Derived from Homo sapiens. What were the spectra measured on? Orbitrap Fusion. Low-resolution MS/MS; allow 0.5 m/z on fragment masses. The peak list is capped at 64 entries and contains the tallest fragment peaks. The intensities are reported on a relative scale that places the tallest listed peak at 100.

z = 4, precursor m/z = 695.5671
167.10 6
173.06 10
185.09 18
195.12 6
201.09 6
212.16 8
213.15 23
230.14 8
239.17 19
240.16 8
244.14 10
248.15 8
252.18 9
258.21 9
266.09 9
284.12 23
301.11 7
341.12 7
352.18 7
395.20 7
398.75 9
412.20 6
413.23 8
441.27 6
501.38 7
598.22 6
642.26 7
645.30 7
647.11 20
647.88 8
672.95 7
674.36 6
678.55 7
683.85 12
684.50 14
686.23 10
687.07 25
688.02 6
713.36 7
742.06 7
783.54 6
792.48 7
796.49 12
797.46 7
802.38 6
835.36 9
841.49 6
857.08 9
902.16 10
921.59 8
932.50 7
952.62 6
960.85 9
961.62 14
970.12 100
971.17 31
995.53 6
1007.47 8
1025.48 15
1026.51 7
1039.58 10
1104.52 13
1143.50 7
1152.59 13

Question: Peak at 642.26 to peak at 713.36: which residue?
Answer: The gap amounts to 71.10; the matching residue is alanine (A) at residue mass 71.04.

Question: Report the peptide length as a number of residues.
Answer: 26 residues.

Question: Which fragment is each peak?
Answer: 212.16: y2, 441.27: y4, 796.49: y7, 398.75: y7^2, 932.50: y8, 1104.52: y10, 742.06: y13^2, 792.48: y14^2, 921.59: y16^2, 970.12: y17^2, 647.11: y17^3, 213.15: b2, 284.12: b3, 413.23: b4, 642.26: b7, 713.36: b8, 841.49: b9, 266.09: b3-H2O, 395.20: b4-H2O, 185.09: a2, 857.08: y15^2 or b24^3, 797.46: y7 isotope

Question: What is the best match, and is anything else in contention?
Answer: DPAEGDGAQPEETPR(+10)DGDK(+8)PEETQGK(+8) - confident, 99%

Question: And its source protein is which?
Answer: Neutral alpha-glucosidase AB (GANAB, Q14697), residues 192 to 217.

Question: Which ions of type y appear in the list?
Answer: y2, y4, y7, y8, y10, y13, y14, y16 and y17.

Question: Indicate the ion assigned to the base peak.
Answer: The ion observed at m/z 970.12 is y17^2. It represents the last 17 residues (PEETPRDGDKPEETQGK), charge 2+.

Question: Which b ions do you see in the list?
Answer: b2, b3, b4, b7, b8 and b9.